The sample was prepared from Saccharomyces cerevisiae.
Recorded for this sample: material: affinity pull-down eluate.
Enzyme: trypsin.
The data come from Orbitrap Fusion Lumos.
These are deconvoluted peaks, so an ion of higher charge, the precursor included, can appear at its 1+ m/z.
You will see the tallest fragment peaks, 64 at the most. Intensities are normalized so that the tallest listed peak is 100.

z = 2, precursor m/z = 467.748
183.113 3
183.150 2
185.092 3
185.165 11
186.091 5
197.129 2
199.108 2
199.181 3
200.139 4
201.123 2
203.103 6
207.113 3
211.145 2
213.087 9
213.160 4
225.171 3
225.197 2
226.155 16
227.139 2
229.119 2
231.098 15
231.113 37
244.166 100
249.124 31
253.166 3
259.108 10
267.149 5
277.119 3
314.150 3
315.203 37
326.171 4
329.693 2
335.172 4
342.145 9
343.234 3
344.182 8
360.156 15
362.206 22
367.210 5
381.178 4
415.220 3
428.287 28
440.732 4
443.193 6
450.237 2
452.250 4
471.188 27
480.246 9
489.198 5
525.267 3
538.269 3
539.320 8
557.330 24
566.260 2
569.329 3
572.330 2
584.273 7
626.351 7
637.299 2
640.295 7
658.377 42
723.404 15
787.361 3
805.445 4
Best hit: EFTELAPK
Assignment confidence: confident, 99%
PTMs: none; Molecular formula: C43H67N9O14; Intensity explained: 60%; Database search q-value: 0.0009; Source protein: Something about silencing protein 10 (SAS10, Q12136); Taxon: Saccharomyces cerevisiae
Peak annotations: 244.166 = y2; 315.203 = y3; 428.287 = y4; 557.330 = y5; 658.377 = y6; 329.693 = y6++; 805.445 = y7; 277.119 = b2; 226.155 = y2-H2O; 227.139 = y2-NH3; 539.320 = y5-H2O; 259.108 = b2-H2O; 360.156 = b3-H2O; 489.198 = b4-H2O; 249.124 = a2; 203.103 = internal TE-CO; 213.087 = internal TE-H2O; 231.098 = internal TE; 326.171 = internal TEL-H2O; 344.182 = internal TEL; 415.220 = internal TELA